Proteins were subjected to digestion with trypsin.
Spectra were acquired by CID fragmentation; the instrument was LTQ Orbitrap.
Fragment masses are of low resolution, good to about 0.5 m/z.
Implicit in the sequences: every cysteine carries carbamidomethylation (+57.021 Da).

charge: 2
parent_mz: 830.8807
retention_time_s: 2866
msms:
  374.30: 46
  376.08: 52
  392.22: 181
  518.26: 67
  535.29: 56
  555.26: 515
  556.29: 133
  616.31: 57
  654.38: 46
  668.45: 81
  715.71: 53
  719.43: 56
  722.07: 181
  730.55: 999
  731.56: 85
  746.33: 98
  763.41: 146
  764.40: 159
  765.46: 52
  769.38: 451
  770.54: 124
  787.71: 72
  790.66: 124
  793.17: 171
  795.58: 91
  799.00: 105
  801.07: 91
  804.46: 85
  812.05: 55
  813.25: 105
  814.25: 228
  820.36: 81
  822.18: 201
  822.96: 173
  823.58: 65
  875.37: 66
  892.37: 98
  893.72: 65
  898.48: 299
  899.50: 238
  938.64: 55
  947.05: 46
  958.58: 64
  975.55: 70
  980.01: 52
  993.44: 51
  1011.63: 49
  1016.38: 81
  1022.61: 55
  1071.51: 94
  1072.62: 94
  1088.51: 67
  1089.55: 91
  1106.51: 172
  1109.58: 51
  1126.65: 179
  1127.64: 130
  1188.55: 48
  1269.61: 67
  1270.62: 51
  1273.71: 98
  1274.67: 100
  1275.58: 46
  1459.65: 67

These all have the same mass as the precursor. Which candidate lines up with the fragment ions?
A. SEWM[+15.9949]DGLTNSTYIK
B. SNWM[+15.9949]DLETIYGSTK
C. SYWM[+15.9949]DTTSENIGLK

SNWM[+15.9949]DLETIYGSTK, listed as B. Matched b and y ions stand at 3 for A, 17 for B and 1 for C.

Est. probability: 98%
Fragment assignments: 374.30 -> y4-H2O, 392.22 -> y4, 518.26 -> b4-NH3, 535.29 -> b4, 555.26 -> y5, 556.29 -> y5 isotope, 668.45 -> y6, 730.55 -> y12++, 746.33 -> b6-NH3, 763.41 -> b6, 769.38 -> y7, 770.54 -> y7 isotope, 822.18 -> precursor-H2O++, 875.37 -> b7-NH3, 892.37 -> b7, 898.48 -> y8, 975.55 -> b8-H2O, 993.44 -> b8, 1011.63 -> y9, 1088.51 -> b9-H2O, 1089.55 -> b9-NH3, 1106.51 -> b9, 1109.58 -> y10-NH3, 1126.65 -> y10, 1127.64 -> y10 isotope, 1269.61 -> b10, 1270.62 -> b10 isotope, 1273.71 -> y11, 1459.65 -> y12